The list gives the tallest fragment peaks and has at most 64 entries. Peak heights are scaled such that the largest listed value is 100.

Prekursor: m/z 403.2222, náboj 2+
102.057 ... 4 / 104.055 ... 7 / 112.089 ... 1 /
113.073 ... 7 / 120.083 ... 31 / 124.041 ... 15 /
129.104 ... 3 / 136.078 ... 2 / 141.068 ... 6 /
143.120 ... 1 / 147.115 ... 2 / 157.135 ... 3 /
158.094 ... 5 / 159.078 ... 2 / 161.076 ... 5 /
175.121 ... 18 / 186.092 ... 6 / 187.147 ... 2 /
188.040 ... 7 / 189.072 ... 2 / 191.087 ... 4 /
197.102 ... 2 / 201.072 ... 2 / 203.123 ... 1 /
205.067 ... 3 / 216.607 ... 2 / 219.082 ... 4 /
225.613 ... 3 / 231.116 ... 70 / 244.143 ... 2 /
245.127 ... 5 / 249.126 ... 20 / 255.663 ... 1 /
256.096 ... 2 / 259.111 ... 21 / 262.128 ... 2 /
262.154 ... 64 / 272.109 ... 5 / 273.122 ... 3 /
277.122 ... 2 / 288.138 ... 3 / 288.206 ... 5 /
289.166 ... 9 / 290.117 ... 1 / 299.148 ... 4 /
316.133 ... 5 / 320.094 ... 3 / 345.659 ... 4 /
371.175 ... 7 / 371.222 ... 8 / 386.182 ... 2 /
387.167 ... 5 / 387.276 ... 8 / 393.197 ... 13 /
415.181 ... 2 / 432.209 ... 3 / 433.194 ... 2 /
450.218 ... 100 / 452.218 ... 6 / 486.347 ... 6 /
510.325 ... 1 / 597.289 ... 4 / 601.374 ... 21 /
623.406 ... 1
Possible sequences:
#1 GM[+15.9949]DVVLR	0.90
Chemical formula: C33H60N10O11S
Intensity explained: 16%
Cleavages seen: 5 of 6
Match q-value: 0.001
Source protein: Peptide chain release factor 3 (prfC, A0A9Q3XU33)
Protein positions: 306-312
Neutral mass: 804.430 Da
Order not shown by the fragments: G1-M2
What each peak is: 175.12 y1, 288.21 y2, 387.28 y3, 486.35 y4, 601.37 y5, 205.07 b2, 320.09 b3, 158.09 y1-NH3, 141.07 b2-CH4SO, 256.10 b3-CH4SO, 371.22 precursor-CH4SO++, 104.06 Imm-M, 112.09 Imm-R-NH3

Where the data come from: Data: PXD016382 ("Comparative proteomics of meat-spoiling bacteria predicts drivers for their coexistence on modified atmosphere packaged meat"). The digesting enzyme was trypsin. The instrument in this experiment was Q Exactive HF-X; ions were fragmented by HCD.